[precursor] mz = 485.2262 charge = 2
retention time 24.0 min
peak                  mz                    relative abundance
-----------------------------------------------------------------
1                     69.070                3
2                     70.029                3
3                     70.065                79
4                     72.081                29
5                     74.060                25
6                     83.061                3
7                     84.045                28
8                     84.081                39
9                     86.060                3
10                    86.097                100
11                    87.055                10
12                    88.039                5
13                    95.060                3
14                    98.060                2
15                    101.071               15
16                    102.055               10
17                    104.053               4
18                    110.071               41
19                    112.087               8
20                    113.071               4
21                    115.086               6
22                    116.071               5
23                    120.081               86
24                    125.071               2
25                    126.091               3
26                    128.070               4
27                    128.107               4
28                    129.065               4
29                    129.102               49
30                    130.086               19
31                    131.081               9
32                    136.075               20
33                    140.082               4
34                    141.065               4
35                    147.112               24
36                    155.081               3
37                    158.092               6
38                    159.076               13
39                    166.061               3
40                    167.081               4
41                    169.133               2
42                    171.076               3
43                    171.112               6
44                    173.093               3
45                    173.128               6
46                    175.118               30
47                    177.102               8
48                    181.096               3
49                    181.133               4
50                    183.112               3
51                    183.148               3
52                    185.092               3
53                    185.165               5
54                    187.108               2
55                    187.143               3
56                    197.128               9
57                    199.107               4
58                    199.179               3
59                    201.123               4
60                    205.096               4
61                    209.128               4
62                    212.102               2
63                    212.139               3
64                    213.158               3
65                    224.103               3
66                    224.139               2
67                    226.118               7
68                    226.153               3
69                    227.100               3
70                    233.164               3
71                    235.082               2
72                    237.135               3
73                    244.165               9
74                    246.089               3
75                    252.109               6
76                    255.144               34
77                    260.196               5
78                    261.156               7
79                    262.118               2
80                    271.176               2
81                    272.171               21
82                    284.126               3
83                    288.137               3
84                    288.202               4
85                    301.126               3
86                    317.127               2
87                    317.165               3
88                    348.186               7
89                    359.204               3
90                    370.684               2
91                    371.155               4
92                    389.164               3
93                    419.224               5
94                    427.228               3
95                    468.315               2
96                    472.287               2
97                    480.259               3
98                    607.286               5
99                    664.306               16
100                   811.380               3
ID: TGFGGMASNK
How sure: secure
Precursor error: -0.7 ppm | Share of listed intensity explained: 33% | Backbone bonds with an ion: 7 of 9 | Protein match: Phosphatidylinositol 4,5-bisphosphate 5-phosphatase INP51 (INP51, P40559) | Protein's organism: Saccharomyces cerevisiae | Order not fixed by the main ion series: T1-G2, G5-M6
Annotation: a1+ = 74.060, K-NH3 immonium = 84.081, N immonium = 87.055, M immonium = 104.053, F immonium = 120.081, y1-H2O+ = 129.102, y1-NH3+ = 130.086, a2+ = 131.081, b2-H2O+ = 141.065, y1+ = 147.112, b2+ = 159.076, internal GGM = 246.089, y2+ = 261.156, internal GFG = 262.118, b3-H2O+ = 288.137, internal GGMA = 317.127, y3+ = 348.186, y4+ = 419.224, y6+ = 607.286, y7+ = 664.306, y8+ = 811.380

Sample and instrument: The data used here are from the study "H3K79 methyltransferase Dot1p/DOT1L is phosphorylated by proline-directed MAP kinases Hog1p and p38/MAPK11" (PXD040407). Sample species: Saccharomyces cerevisiae. Recorded for this sample: material: purified Dot1p protein (gel band). The enzyme used for digestion was trypsin. These spectra were measured on Q Exactive HF.